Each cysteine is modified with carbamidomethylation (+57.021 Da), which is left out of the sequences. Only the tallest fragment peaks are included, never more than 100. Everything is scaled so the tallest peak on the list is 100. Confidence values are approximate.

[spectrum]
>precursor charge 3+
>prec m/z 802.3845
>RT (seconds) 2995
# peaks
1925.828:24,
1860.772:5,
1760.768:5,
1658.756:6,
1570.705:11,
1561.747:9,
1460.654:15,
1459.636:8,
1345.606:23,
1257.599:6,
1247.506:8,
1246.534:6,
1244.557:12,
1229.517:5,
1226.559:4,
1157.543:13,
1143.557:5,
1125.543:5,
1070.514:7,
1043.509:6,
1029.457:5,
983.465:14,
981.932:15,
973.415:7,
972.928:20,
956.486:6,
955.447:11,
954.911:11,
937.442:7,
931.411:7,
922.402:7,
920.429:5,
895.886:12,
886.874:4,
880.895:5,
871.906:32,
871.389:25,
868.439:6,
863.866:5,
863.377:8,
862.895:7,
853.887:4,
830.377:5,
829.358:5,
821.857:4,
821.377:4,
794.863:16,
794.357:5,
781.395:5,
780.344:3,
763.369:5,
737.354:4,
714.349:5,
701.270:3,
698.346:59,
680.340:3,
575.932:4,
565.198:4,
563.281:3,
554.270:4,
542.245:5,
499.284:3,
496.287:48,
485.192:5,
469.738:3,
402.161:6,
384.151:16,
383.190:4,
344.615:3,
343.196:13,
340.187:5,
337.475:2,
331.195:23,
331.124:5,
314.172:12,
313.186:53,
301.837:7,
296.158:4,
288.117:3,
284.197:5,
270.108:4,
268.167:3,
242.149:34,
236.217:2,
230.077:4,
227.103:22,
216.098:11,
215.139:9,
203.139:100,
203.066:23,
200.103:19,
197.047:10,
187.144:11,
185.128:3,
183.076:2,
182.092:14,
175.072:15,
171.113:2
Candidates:
1. SDPELRPSTSSSTNTNDATIQAL [high, 90%]
Modified residues: none | Molecular formula: C97H161N29O42 | Mass error: -1.5 ppm | Share of listed intensity explained: 47% | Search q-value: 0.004 | Protein: BTB domain-containing protein (SMACR_07310, A0A8S8ZHR1) | Protein's organism: Sordaria macrospora | Precursor neutral mass: 2404.132 Da | Termini: one end was not made by the enzyme
Identified fragments: y2 (203.139) | b6 (698.346) | y3-H2O (313.186) | int(PELR) (496.287) | b2 (203.066) | y3 (331.195) | b13 (1345.606) | b19-NH3++ (972.928) | a2 (175.072) | b9 (983.465) | int(TIQ) (343.196) | b11 (1157.543) | y3-NH3 (314.172) | b12 (1244.557) | b10 (1070.514) | b18-NH3++ (922.402) | y10-NH3 (1043.509) | int(TNDA) (402.161) | b5 (542.245) | y11-H2O (1143.557) | b16-NH3++ (829.358) | b20-NH3++ (1029.457) | int(PEL) (340.187) | int(TND) (331.124) | b12-H2O (1226.559) | b17-NH3++ (886.874) | int(DAT-H2O) (270.108) | b6-H2O (680.340) | int(DAT) (288.117) | y2-H2O (185.128)

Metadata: Species: Sordaria macrospora. Sample conditions: strain: R19027 (wild type); genotype: wild type; genome: PRJNA391581; material: mycelium; time: 7 days; medium: BMM liquid medium; method: trypsin digestion, pH 8. Cleaved with trypsin.